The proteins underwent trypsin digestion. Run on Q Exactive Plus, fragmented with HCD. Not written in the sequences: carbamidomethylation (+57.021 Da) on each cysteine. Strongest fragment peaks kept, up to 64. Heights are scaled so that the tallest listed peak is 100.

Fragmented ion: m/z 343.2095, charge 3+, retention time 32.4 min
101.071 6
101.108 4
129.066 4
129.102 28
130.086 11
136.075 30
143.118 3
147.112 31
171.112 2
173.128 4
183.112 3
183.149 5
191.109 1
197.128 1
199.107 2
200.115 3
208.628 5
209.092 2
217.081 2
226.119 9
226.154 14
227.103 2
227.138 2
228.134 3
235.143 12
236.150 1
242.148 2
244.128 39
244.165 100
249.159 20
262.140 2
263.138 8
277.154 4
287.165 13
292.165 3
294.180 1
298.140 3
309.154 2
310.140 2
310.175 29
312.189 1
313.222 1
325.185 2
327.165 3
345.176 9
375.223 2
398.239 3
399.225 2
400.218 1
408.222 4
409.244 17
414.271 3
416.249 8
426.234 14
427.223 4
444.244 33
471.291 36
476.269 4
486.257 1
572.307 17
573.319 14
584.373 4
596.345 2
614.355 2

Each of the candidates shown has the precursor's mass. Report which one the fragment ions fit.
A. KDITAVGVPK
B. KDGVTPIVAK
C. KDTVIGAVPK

Option C.

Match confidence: high
Fragment ions: internal GA-CO (101.071) | a1 (101.108) | internal GA (129.066) | y1-H2O (129.102) | y1-NH3 (130.086) | internal IG-CO (143.118) | y1 (147.112) | internal IG (171.112) | internal VP (197.128) | internal DT (217.081) | b2-H2O (226.119) | y2-H2O (226.154) | b2-NH3 (227.103) | y2-NH3 (227.138) | internal GAV (228.134) | y5^2 (236.150) | internal IGA (242.148) | b2 (244.128) | y2 (244.165) | internal GAVP (325.185) | b3-H2O (327.165) | b3 (345.176) | y4 (414.271) | a4 (416.249) | b4-H2O (426.234) | b4 (444.244) | y5 (471.291) | y6 (584.373) | b6 (614.355)